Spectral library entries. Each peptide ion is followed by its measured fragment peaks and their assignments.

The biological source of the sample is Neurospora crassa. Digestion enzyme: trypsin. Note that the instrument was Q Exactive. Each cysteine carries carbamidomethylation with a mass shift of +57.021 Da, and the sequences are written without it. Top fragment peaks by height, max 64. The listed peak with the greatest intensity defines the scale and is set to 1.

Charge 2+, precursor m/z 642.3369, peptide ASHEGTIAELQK
(101.072 0.208) = immonium Q
(102.055 0.141) = immonium E
(110.072 1.000) = immonium H
(112.087 0.059)
(120.081 0.567)
(129.103 0.606) = y1-H2O
(130.086 0.362) = y1-NH3
(136.076 0.070)
(147.113 0.353) = y1
(159.077 0.129) = b2
(175.120 0.398)
(176.107 0.250)
(201.087 0.063) = internal AE
(209.103 0.114)
(212.103 0.060)
(216.099 0.104)
(221.129 0.188)
(225.098 0.183) = internal SH
(230.114 0.171)
(239.150 0.136)
(240.134 0.150)
(242.150 0.188) = internal LQ
(249.097 0.126) = internal HE-H2O
(249.123 0.119)
(257.162 0.253) = y2-H2O
(258.144 0.425) = y2-NH3
(260.115 0.229)
(267.109 0.304) = internal HE
(275.171 0.194) = y2
(278.125 0.265) = b3-H2O
(288.135 0.185)
(296.135 0.455) = b3
(313.149 0.058)
(314.173 0.097) = internal IAE
(319.172 0.057)
(383.193 0.057)
(388.254 0.224) = y3
(407.207 0.122)
(425.177 0.247) = b4
(454.227 0.121)
(472.237 0.058)
(482.202 0.062) = b5
(517.302 0.060) = y4
(526.266 0.061)
(563.297 0.186) = y10++
(565.238 0.071) = b6-H2O
(566.255 0.060)
(583.278 0.296)
(588.338 0.123) = y5
(636.275 0.133)
(678.320 0.152) = b7-H2O
(682.351 0.119)
(696.333 0.140) = b7
(767.366 0.182) = b8
(783.401 0.424)
(804.369 0.518)
(806.363 0.144)
(859.492 0.226) = y8
(878.393 0.117) = b9-H2O
(896.415 0.279) = b9
(906.414 0.064)
(988.519 0.191) = y9
(1009.478 0.063) = b10
(1033.469 0.135)
Estimated confidence: 99%

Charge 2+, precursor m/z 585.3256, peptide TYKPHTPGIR
(101.072 0.023)
(110.072 0.204) = immonium H
(115.087 0.035)
(120.081 0.026)
(127.086 0.024)
(129.103 1.000)
(136.076 0.240) = immonium Y
(147.113 0.035)
(158.093 0.024) = y1-NH3
(171.113 0.024) = internal GI
(175.119 0.312) = y1
(183.149 0.034)
(185.092 0.029)
(185.165 0.045)
(186.124 0.027)
(207.146 0.020)
(213.160 0.050)
(226.119 0.030)
(226.155 0.027) = internal KP
(233.096 0.037)
(235.119 0.094) = internal PH
(237.124 0.207) = a2
(240.135 0.026)
(244.129 0.026)
(255.146 0.039)
(272.172 0.551)
(331.691 0.027) = y6-H2O++
(361.148 0.023)
(379.724 0.030)
(425.252 0.028) = y4-NH3
(429.706 0.023)
(442.277 0.089) = y4
(444.265 0.029) = y8-H2O++
(453.272 0.031) = y8++
(471.142 0.023)
(525.316 0.033) = y5-H2O
(543.323 0.032) = y5
(557.305 0.033)
(673.400 0.031)
(680.384 0.089) = y6
(756.423 0.024)
(772.480 0.025)
(777.439 0.499) = y7
(905.530 0.030) = y8
(910.419 0.031)
(943.909 0.027)
Estimated confidence: 99%

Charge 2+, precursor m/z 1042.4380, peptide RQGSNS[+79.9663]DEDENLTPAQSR
(110.073 0.014)
(111.045 0.052)
(112.051 0.623)
(112.088 0.012) = immonium R-NH3
(119.036 0.014)
(126.067 0.014)
(128.046 0.013)
(129.103 0.013)
(135.031 0.010)
(136.062 1.000)
(152.057 0.979)
(153.041 0.071)
(157.110 0.015) = y1-H2O
(166.073 0.016)
(169.098 0.014)
(175.120 0.056) = y1
(207.982 0.028)
(208.006 0.054)
(208.072 0.014)
(226.084 0.039)
(230.067 0.010)
(232.084 0.023)
(244.166 0.011)
(248.079 0.051)
(250.094 0.054)
(257.175 0.010) = a2
(262.154 0.013) = y2
(272.173 0.011)
(285.168 0.044) = b2
(288.039 0.014)
(297.159 0.016) = internal PAQ
(302.700 0.043)
(306.050 0.060)
(312.050 0.275)
(330.060 0.197)
(348.072 0.049)
(393.575 0.011)
(429.222 0.011) = b4
(498.267 0.013)
(538.687 0.012)
(541.276 0.047) = y5-NH3
(543.267 0.012) = b5
(558.304 0.091) = y5
(612.290 0.050) = b6-H3PO4
(659.346 0.016) = y6
(727.317 0.069) = b7-H3PO4
(745.328 0.015)
(856.356 0.014) = b8-H3PO4
(886.480 0.017) = y8
(962.452 0.018)
(962.926 0.013)
(971.398 0.089) = b9-H3PO4
(975.932 0.018)
(976.439 0.035)
(976.920 0.012)
(984.452 0.079)
(984.942 0.193)
(993.451 0.737) = precursor-H3PO4++
(997.495 0.011) = y9-H2O
(1002.453 0.110)
(1015.521 0.094) = y9
(1259.589 0.052) = y11
(1374.605 0.018) = y12
(1428.600 0.015) = b13-H3PO4
Estimated confidence: 99%